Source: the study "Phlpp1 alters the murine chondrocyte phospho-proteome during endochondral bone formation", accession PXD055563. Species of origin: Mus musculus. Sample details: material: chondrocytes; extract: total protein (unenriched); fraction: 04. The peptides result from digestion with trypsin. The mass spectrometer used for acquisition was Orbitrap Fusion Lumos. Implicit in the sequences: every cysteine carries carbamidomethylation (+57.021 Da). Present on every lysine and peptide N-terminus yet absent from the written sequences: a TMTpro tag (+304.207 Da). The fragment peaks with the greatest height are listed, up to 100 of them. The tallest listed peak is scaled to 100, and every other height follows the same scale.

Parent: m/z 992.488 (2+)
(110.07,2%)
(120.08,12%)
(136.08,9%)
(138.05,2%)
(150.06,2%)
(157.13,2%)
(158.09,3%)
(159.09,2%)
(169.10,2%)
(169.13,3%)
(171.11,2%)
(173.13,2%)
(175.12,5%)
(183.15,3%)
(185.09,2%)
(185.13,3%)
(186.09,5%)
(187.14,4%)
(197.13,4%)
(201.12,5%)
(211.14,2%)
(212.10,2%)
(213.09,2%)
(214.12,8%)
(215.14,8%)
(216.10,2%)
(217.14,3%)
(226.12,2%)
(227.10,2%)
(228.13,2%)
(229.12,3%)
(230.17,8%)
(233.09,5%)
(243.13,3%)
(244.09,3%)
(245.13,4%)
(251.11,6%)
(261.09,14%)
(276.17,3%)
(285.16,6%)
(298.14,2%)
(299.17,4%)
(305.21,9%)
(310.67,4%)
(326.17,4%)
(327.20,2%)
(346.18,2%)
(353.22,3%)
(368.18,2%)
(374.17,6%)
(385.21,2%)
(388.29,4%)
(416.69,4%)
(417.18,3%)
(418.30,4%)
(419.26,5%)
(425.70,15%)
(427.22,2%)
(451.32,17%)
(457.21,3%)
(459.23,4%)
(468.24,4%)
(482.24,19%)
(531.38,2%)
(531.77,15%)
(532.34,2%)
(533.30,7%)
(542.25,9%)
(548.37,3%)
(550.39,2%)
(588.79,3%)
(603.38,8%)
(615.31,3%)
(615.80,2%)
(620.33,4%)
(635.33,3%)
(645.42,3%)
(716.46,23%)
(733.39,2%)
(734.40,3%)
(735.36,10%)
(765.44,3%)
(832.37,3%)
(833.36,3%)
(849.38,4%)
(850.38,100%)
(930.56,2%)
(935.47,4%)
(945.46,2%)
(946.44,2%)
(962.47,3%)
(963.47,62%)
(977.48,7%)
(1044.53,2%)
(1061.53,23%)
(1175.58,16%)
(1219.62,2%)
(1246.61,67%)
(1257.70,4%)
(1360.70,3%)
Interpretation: NNSN(deam)DIVNAIMELTM
Probability: 0.99
PTMs: deamidation on N4
Cleavages seen: 9 of 14
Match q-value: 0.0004
Labelled peaks:
- 150.06: y1
- 233.09: y2-H2O
- 251.11: y2
- 285.16: internal VNA
- 299.17: internal NAI
- 305.21: whole tag
- 327.20: internal IVN
- 346.18: y3-H2O
- 374.17: internal IME
- 419.26: b1
- 533.30: b2
- 620.33: b3
- 735.36: b4
- 832.37: b5-H2O
- 833.36: b5-NH3
- 850.38: b5
- 935.47: a6
- 945.46: b6-H2O
- 946.44: b6-NH3
- 963.47: b6
- 1044.53: b7-H2O
- 1360.70: b10